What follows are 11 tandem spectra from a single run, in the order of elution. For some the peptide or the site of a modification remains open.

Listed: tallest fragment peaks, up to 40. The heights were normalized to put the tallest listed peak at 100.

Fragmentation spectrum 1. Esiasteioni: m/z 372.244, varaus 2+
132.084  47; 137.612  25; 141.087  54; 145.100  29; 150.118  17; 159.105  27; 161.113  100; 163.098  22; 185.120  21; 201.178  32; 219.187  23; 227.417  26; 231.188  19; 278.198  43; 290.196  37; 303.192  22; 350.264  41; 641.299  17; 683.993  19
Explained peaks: no ion series assigned
Candidate sequences: none found
Precursor neutral mass: 742.473 Da

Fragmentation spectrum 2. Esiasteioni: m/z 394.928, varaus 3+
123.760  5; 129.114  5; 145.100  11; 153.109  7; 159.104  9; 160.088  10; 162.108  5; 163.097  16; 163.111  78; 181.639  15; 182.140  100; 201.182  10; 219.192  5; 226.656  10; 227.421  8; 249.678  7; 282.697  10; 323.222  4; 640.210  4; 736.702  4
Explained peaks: no ion series assigned
Candidate sequences: no peptide assigned
Precursor neutral mass: 1181.762 Da

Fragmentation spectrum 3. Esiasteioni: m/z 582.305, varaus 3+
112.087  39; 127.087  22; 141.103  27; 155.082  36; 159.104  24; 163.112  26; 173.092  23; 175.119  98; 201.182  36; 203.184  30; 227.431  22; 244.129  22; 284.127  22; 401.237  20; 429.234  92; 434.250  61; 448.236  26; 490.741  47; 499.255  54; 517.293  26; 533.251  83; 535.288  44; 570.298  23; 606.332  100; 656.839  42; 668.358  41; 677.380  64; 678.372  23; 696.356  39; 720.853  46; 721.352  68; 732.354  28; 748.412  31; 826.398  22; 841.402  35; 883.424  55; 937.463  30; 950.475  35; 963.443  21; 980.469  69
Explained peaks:
y(1): 175.119
y(4): 533.251
y(9)^2: 499.255
y(11)^2: 570.298
b(1): 434.250
b(3): 606.332
b(4): 677.380
b(5): 748.412
y(7)-17: 826.398
y(8)-17: 883.424
y(9)-17: 980.469
y(9)-17^2: 490.741
b(2)-18: 517.293
internal PG-28: 127.087
internal PG: 155.082
internal TA: 173.092
internal TAA: 244.129
immonium R-17: 112.087
Candidate sequences:
#1 (itraq8)-ETAAAPGPGRPTC(cam)R, 0.90
Mods: an iTRAQ 8-plex tag on the N-terminus and carbamidomethylation on C13 | Theoretical neutral mass: 1743.8993 Da | Share of listed intensity explained: 53% | Backbone bonds with an ion: 6 of 13 | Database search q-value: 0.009 | Precursor neutral mass: 1743.893 Da

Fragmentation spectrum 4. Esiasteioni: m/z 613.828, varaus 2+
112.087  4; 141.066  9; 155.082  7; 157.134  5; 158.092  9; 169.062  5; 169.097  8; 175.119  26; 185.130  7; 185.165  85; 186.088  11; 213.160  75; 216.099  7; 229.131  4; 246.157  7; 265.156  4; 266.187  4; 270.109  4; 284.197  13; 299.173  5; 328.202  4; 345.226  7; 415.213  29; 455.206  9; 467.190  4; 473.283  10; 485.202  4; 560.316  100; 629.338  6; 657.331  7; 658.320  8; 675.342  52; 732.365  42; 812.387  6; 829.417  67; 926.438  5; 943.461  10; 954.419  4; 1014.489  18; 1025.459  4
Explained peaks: no ion series assigned
Candidate sequences: unknown
Precursor neutral mass: 1225.641 Da

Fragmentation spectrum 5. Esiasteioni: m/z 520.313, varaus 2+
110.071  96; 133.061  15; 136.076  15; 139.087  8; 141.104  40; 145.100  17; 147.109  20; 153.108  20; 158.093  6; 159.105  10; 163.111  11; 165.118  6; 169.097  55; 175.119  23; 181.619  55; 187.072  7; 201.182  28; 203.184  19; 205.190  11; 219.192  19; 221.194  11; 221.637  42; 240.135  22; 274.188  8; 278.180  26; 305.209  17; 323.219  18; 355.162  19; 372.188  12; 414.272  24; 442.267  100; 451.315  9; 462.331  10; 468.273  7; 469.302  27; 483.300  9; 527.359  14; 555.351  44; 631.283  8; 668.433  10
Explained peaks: no ion series assigned
Candidate sequences: unassigned
Precursor neutral mass: 1038.611 Da

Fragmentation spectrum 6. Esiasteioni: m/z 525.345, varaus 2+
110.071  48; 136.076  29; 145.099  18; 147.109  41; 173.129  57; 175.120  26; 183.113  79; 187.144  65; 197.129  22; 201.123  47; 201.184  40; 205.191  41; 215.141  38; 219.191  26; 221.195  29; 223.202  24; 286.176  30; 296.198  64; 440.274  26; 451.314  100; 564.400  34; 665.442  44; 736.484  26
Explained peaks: no ion series assigned
Candidate sequences: unknown
Precursor neutral mass: 1048.675 Da

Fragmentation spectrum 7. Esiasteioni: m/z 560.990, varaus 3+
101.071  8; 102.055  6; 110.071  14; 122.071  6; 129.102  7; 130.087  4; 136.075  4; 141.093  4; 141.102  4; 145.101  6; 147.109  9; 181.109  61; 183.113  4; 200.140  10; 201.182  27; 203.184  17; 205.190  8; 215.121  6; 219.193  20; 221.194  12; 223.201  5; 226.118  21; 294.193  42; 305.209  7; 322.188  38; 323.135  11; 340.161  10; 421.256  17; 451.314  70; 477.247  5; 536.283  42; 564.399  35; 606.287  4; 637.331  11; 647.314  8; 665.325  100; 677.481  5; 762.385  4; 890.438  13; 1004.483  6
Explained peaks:
y(1): 451.314
y(2): 564.399
y(3): 677.481
b(5): 890.438
b(6): 1004.483
immonium Q: 101.071
cleaved tag: 305.209
Candidate sequences:
#1 (itraq8)-NQDLDNLIK(itraq8), 0.50
Precursor neutral mass: 1679.948 Da

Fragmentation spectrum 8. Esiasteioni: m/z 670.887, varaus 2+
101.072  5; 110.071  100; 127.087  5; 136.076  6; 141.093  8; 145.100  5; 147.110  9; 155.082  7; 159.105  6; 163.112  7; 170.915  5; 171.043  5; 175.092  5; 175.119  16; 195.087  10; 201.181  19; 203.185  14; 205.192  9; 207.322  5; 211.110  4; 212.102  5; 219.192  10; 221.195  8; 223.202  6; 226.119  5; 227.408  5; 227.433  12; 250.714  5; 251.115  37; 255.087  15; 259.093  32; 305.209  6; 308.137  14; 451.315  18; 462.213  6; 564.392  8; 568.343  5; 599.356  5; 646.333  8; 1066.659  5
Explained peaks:
y(1): 451.315
b(2): 251.115
b(3): 308.137
b(5): 462.213
b(7): 646.333
internal GP-28: 127.087
internal GP: 155.082
internal HG: 195.087
internal PGA: 226.119
immonium H: 110.071
Candidate sequences:
#1 (ac)-AHGPGALMLK(itraq8), 0.70
Precursor neutral mass: 1339.759 Da

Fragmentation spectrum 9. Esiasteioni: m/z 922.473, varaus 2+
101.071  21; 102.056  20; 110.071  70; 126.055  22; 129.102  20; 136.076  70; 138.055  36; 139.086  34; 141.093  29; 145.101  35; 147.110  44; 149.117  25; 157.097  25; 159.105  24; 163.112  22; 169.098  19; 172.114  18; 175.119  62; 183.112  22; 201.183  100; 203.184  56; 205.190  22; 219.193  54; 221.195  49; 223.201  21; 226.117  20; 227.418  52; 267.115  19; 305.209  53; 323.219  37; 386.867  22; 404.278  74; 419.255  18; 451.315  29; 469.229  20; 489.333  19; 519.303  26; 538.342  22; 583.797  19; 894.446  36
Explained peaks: no ion series assigned
Candidate sequences: unknown
Precursor neutral mass: 1842.931 Da

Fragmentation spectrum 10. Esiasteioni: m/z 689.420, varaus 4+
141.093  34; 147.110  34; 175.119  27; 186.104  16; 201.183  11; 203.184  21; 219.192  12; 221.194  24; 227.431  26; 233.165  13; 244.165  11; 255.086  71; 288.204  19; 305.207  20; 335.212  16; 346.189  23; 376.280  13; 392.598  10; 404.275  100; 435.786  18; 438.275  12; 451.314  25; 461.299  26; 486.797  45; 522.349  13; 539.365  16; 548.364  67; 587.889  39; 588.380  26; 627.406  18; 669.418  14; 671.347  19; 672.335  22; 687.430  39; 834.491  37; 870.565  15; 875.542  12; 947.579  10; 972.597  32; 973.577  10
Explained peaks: no ion series assigned
Candidate sequences: no confident match
Precursor neutral mass: 2753.651 Da

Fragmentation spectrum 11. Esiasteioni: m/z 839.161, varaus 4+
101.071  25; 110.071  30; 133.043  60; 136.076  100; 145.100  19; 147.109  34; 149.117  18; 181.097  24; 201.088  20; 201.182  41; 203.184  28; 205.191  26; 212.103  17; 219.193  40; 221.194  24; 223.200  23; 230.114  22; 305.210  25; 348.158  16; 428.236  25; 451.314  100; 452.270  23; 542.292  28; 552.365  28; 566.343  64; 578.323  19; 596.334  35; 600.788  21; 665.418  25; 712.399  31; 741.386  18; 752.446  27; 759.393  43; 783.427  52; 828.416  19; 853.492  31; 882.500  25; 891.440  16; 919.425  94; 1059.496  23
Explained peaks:
y(1): 451.314
y(2): 566.343
y(3): 665.418
y(4): 752.446
y(5): 853.492
b(3): 596.334
b(4): 759.393
b(5): 919.425
b(3)-18: 578.323
b(4)-18: 741.386
internal AE: 201.088
internal QT-18: 212.103
internal QT: 230.114
immonium Q: 101.071
immonium C(cam): 133.043
immonium Y: 136.076
cleaved tag: 305.210
Candidate sequences:
#1 (itraq8)-FGSYC(cam)PTTC(cam)GIAEFLSNYQTSVDK(itraq8), 0.90
Mods: an iTRAQ 8-plex tag on the N-terminus, carbamidomethylation on C5, carbamidomethylation on C9 and an iTRAQ 8-plex tag on K24 | Theoretical neutral mass: 3352.6205 Da | Share of listed intensity explained: 54% | Backbone bonds with an ion: 8 of 23 | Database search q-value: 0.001 | Precursor neutral mass: 3352.615 Da

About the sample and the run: The origin of the sample is Capra hircus. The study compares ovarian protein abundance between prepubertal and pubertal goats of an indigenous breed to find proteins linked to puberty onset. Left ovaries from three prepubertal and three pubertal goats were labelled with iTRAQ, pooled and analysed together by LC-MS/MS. The sample: strain: Anhui white goat; material: ovary; itraq mix: prepubertal and pubertal ovaries. Proteolytic enzyme: trypsin. Instrument for these spectra: Q Exactive HF.